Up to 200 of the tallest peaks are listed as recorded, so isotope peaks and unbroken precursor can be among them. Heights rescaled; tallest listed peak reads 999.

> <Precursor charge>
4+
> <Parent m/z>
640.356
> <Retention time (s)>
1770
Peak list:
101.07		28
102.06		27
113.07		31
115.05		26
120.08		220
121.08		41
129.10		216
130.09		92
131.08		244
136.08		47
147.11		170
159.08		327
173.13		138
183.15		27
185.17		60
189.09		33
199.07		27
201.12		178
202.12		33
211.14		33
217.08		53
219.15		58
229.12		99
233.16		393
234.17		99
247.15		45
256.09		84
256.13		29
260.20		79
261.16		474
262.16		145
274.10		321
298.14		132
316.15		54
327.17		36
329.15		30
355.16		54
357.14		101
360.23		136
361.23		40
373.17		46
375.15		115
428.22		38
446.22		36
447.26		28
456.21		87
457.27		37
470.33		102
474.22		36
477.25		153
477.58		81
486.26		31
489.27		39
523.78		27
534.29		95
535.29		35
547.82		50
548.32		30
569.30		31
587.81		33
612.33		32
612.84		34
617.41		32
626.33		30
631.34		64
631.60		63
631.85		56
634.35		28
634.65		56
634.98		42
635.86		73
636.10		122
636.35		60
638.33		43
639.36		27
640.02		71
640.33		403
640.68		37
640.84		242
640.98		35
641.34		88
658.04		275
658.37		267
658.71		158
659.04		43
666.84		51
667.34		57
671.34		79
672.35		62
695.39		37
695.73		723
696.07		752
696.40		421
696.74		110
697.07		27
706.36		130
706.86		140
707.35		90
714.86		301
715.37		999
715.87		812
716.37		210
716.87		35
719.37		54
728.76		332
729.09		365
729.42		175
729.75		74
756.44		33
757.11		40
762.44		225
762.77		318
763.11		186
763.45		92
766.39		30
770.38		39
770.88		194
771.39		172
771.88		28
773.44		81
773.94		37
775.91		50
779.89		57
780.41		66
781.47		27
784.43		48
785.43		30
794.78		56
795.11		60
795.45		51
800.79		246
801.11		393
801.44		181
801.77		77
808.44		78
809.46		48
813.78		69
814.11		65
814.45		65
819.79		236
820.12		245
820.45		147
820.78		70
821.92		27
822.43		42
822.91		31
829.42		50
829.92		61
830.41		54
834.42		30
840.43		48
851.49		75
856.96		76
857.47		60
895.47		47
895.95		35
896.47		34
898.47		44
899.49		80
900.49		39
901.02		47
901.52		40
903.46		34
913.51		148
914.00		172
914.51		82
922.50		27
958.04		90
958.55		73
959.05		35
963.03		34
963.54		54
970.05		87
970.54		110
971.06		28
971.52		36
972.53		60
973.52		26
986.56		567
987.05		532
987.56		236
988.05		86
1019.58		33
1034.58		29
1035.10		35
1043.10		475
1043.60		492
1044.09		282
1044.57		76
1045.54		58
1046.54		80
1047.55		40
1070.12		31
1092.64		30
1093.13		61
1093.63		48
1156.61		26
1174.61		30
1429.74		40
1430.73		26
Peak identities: 147.11 y1 | 260.20 y2 | 470.33 y4 | 617.41 y5 | 547.82 y9^2 | 773.44 y13^2 | 851.49 y14^2 | 901.02 y15^2 | 958.04 y16^2 | 986.56 y17^2 | 658.04 y17^3 | 1043.10 y18^2 | 695.73 y18^3 | 1092.64 y19^2 | 728.76 y19^3 | 762.44 y20^3 | 800.79 y21^3 | 819.79 y22^3 | 159.08 b2 | 274.10 b3 | 375.15 b4 | 474.22 b5 | 129.10 y1-H2O | 130.09 y1-NH3 | 1034.58 y18-NH3^2 | 256.09 b3-H2O | 357.14 b4-H2O | 456.21 b5-H2O | 569.30 b6-H2O | 131.08 a2 | 446.22 a5 | 635.86 prec-H2O^4 | 636.10 prec-NH3^4 | 173.13 internal TV-CO | 183.15 internal PL-CO | 189.09 internal DT-CO | 199.07 internal DT-H2O | 201.12 internal TV | 211.14 internal PL | 217.08 internal DT | 298.14 internal DTV-H2O | 316.15 internal DTV | 373.17 internal GDTV | 102.06 immonium E | 120.08 immonium F | 136.08 immonium Y | 121.08 immonium F isotope | 548.32 y9^2 isotope | 636.35 prec-NH3^4 isotope | 658.37 y17^3 isotope | 658.71 y17^3 2nd isotope | 659.04 y17^3 3rd isotope | 696.07 y18^3 isotope | 696.40 y18^3 2nd isotope | 696.74 y18^3 3rd isotope | 729.09 y19^3 isotope | 729.42 y19^3 2nd isotope | 729.75 y19^3 3rd isotope | 773.94 y13^2 isotope | 801.11 y21^3 isotope | 801.44 y21^3 2nd isotope | 801.77 y21^3 3rd isotope | 820.12 y22^3 isotope | 901.52 y15^2 isotope | 958.55 y16^2 isotope | 959.05 y16^2 2nd isotope | 987.05 y17^2 isotope | 987.56 y17^2 2nd isotope | 1043.60 y18^2 isotope | 1044.09 y18^2 2nd isotope
Possible peptides:
* TGDTVLGNVRPPKEGEKYFPLIK (99%)
Theoretical neutral mass: 2557.3904 Da
Share of listed intensity explained: 51%
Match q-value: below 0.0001
From protein: Transcription termination factor Rho (rho, F0RGE0)
Residues: 230-252
Observed mass: 2557.395 Da

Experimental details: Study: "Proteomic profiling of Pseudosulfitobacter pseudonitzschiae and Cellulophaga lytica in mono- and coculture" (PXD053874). The study's record names Cellulophaga lytica and Pseudosulfitobacter pseudonitzschiae. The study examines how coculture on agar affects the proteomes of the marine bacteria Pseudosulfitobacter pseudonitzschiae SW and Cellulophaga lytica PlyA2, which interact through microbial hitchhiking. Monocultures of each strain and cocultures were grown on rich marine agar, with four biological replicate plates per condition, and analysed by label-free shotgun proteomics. Sample conditions: material: cells from agar colonies; medium: RMAR agar (1.2% agar). The proteins were cleaved with trypsin. MS2 spectra: HCD, acquired on Orbitrap Exploris 480.